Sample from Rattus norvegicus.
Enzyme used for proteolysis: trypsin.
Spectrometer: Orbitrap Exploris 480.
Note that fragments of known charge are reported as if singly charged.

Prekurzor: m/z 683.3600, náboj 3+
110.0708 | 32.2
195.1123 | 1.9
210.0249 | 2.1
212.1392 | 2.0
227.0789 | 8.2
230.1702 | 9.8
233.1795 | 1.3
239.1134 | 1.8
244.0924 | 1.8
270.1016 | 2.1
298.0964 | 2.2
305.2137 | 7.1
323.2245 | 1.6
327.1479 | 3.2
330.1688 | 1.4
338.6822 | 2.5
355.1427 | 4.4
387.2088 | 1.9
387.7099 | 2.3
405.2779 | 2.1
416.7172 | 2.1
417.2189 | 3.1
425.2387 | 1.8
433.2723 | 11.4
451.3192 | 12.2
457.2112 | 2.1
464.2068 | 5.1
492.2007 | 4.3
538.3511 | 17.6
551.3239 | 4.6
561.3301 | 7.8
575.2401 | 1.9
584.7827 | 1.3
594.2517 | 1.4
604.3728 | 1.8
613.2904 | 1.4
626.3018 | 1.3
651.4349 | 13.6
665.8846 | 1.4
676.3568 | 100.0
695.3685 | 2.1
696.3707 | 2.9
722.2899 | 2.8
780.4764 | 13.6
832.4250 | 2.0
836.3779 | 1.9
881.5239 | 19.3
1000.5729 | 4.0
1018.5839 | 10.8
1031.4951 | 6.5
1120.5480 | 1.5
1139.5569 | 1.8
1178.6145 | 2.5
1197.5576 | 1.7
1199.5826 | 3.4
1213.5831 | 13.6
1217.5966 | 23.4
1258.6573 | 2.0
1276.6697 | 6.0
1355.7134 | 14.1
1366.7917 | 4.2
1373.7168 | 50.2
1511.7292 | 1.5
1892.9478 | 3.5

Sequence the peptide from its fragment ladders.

Precursor record: m/z 683.3600 | charge 3+ | neutral mass 2047.058 Da.

y series | from C-terminus | start H2O + H+ (19.018):
y1 451.3192: +432.3014 = K(+304.21)
y2 538.3511: +87.0319 = S
y3 651.4349: +113.0838 = L/I
y4 780.4764: +129.0415 = E
y5 881.5239: +101.0475 = T
y6 1018.5839: +137.0600 = H
y7 1178.6145: +160.0306 = C(+57.02)
The gap from the last y ion to the whole peptide (MH+) is 869.45, which corresponds to a gap of unknown composition

Starting from a proton (1.007), the b series reads from the N-terminus:
b1 433.2723: +432.2650 = Q with the terminal +304.21
b2 561.3301: +128.0578 = Q
b3 676.3568: +115.0267 = D

Between the cleavages of b 676.3568 and y 1178.6145, by the precursor mass: 194.10 = perhaps P + P

These steps get as far as [+304.2071]-QQD[194.10]C[+57.0215]HTELSK[+304.2071], leaving the gaps open. Read L as L or I.

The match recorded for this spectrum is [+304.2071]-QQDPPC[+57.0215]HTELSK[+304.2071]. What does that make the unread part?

194.10 Da is PP, whose residues add up to 194.106.
Its calculated mass is 2047.065 Da, and the precursor gives 2047.058.

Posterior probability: 99%
Peaks accounted for:
  451.3192 y(1)
  538.3511 y(2)
  651.4349 y(3)
  780.4764 y(4)
  881.5239 y(5)
  1018.5839 y(6)
  1178.6145 y(7)
  433.2723 b(1)
  561.3301 b(2)
  676.3568 b(3)
  1000.5729 y(6)-H2O
  405.2779 a(1)
  195.1123 int PP
  239.1134 int HT
  244.0924 int QD
  270.1016 int C[+57.0215]H-CO
  298.0964 int C[+57.0215]H
  355.1427 int PPC[+57.0215]
  492.2007 int PPC[+57.0215]H
  722.2899 int PPC[+57.0215]HTE
  110.0708 immonium H
  305.2137 cleaved tag